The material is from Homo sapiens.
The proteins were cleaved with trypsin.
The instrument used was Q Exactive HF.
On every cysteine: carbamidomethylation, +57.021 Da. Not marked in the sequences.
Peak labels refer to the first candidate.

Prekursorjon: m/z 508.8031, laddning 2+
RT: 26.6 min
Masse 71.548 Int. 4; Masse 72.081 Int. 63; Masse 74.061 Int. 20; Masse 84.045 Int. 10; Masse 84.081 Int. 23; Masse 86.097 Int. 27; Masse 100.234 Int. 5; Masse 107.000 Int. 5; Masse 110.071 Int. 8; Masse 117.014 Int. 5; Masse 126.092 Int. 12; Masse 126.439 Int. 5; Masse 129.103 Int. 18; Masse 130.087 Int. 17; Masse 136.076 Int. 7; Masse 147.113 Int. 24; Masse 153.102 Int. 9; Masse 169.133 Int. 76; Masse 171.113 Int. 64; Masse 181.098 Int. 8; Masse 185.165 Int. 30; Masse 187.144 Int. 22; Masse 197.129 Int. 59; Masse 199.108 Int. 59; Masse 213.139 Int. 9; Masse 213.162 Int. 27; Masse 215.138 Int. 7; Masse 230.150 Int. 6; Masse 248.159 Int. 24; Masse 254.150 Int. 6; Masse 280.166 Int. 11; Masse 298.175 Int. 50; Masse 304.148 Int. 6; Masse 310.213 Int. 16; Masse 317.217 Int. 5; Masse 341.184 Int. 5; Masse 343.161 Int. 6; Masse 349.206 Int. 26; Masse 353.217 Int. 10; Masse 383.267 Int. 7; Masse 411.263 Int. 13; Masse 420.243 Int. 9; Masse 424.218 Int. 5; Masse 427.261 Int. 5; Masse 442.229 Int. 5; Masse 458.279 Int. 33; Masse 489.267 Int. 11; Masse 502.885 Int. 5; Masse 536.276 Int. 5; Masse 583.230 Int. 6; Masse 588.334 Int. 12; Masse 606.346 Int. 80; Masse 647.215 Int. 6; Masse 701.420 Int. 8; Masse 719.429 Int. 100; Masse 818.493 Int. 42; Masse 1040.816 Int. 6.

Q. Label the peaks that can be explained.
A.
* 719.429 = y7
* 606.346 = y6
* 169.133 = internal PV-CO
* 171.113 = a2
* 72.081 = imm V
* 197.129 = internal PV
* 199.108 = b2
* 298.175 = b3
* 818.493 = y8
* 458.279 = y9^2
* 86.097 = imm L/I
* 349.206 = y3
* 147.113 = y1
* 248.159 = y2
* 84.081 = imm K-NH3
* 74.061 = a1
* 129.103 = y1-H2O
* 130.087 = y1-NH3
* 310.213 = internal PVI
* 411.263 = b4
* 588.334 = y6-H2O
* 280.166 = b3-H2O
* 489.267 = y5-H2O
* 420.243 = y4
* 701.420 = y7-H2O
* 181.098 = b2-H2O
* 383.267 = a4
* 230.150 = y2-H2O

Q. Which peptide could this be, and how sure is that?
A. TPVIVSATTK
Match confidence: 0.99

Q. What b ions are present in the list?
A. b2, b3 and b4.

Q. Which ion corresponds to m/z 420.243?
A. What appears at m/z 420.243 is y4, namely the last 4 residues (ATTK), charge 1+.